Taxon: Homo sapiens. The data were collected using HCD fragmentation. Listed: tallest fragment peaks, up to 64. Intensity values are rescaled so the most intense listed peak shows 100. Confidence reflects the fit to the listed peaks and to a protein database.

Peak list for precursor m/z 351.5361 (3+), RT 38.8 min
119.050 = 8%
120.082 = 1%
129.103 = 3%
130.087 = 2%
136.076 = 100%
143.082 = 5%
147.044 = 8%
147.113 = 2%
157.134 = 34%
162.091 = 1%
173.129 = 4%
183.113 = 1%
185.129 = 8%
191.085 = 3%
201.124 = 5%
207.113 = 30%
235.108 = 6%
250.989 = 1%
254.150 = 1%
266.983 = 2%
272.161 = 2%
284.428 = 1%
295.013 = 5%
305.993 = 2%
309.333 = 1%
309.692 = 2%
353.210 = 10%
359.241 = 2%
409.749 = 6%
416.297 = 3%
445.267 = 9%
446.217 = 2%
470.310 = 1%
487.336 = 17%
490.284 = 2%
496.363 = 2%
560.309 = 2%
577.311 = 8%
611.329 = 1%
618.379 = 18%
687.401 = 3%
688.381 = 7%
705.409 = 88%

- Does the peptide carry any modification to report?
  No, nothing to report.

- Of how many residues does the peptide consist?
  The peptide has 9 residues.

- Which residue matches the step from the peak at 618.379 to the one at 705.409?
  Observed difference: 87.030. Matching residue: serine (S). Residue mass: 87.032.

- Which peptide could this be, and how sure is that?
  YAISMARKI [0.99]

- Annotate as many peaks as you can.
  y3 at 416.30, y4 at 487.34, y5 at 618.38, y5 2+ at 309.69, y6 at 705.41, y6 2+ at 353.21, y7 2+ at 409.75, y8 2+ at 445.27, b2 at 235.11, y4-NH3 at 470.31, y6-H2O at 687.40, y6-NH3 at 688.38, a2 at 207.11, AI-CO internal at 157.13, IS-CO internal at 173.13, IS-H2O internal at 183.11, AI internal at 185.13, IS internal at 201.12, AIS-H2O internal at 254.15, AIS internal at 272.16, SMAR internal at 446.22, immonium Y at 136.08

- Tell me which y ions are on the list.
  y3, y4, y5, y6, y7 and y8.